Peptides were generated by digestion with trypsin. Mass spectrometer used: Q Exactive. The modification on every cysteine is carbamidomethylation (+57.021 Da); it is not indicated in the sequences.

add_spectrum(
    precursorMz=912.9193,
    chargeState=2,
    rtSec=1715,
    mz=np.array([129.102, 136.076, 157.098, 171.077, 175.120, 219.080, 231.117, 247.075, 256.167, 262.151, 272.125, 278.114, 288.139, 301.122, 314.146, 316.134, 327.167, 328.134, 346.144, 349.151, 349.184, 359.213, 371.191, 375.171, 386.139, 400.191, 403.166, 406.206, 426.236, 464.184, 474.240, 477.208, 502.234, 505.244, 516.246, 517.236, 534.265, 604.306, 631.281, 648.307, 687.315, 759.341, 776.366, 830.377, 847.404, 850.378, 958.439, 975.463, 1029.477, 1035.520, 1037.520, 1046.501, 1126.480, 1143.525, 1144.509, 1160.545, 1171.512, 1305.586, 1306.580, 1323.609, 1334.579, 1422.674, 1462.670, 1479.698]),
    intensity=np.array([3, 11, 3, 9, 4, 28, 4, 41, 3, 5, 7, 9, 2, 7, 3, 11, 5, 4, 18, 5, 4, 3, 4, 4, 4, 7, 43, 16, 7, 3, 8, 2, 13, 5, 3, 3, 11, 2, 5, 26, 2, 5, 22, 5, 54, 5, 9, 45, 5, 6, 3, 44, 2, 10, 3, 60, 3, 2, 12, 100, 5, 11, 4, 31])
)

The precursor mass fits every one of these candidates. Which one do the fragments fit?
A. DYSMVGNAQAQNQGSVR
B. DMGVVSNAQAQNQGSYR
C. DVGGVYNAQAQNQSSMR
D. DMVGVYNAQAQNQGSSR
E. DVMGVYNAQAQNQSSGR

Best fit: D

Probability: 99%
Peak annotations:
- y12, 1323.609
- y11, 1160.545
- y8, 847.404
- y9, 975.463
- y10, 1046.501
- b4, 403.166
- b2, 247.075
- y14, 1479.698
- a2, 219.080
- y6, 648.307
- y7, 776.366
- b3, 346.144
- y4, 406.206
- b5, 502.234
- y12-NH3, 1306.580
- y5, 534.265
- y13, 1422.674
- Imm-Y, 136.076
- y11-NH3, 1143.525
- y9-NH3, 958.439
- int(YN), 278.114
- a5, 474.240
- y10-NH3, 1029.477
- y8-NH3, 830.377
- y6-NH3, 631.281
- int(YNA), 349.151
- y2, 262.151
- y7-NH3, 759.341
- b8, 850.378
- y14-NH3, 1462.670
- a4, 375.171
- y3, 349.184
- int(MV), 231.117
- b3-H2O, 328.134
- y1, 175.120
- int(VG-CO), 129.102
- y5-NH3, 517.236
- int(VGV), 256.167
- int(NAQ), 314.146
- int(VG), 157.098
- y12-H2O, 1305.586
- int(MVG), 288.139
- int(YNAQ), 477.208